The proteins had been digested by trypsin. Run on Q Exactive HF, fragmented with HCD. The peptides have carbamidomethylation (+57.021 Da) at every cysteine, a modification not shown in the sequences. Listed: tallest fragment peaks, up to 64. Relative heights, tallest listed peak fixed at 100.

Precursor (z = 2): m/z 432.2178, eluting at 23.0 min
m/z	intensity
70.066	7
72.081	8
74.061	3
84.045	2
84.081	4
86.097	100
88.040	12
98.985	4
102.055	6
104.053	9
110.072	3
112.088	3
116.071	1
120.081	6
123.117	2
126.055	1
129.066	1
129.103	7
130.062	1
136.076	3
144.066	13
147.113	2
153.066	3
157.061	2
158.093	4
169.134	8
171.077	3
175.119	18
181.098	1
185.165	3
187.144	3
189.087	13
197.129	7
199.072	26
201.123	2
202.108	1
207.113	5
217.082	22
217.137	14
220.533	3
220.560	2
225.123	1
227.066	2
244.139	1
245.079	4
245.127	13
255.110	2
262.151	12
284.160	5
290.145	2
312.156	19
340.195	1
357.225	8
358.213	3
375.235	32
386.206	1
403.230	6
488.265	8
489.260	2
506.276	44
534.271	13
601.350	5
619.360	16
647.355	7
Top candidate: (fo)-DTLMISR - 0.75; DT(fo)LMISR - 0.10; another sequence or form - 0.15
Too few site-determining ions to place the modification firmly.
Observed mass: 862.421 Da
Peaks accounted for (best match):
* 74.061 = imm T
* 86.097 = imm L/I
* 88.040 = imm D
* 104.053 = imm M
* 112.088 = imm R-NH3
* 158.093 = y1-NH3
* 175.119 = y1
* 201.123 = int IS
* 217.082 = a2
* 227.066 = b2-H2O
* 244.139 = y2-H2O
* 245.079 = b2
* 245.127 = y2-NH3
* 262.151 = y2
* 357.225 = y3-H2O
* 358.213 = y3-NH3
* 375.235 = y3
* 488.265 = y4-H2O
* 506.276 = y4
* 601.350 = y5-H2O
* 619.360 = y5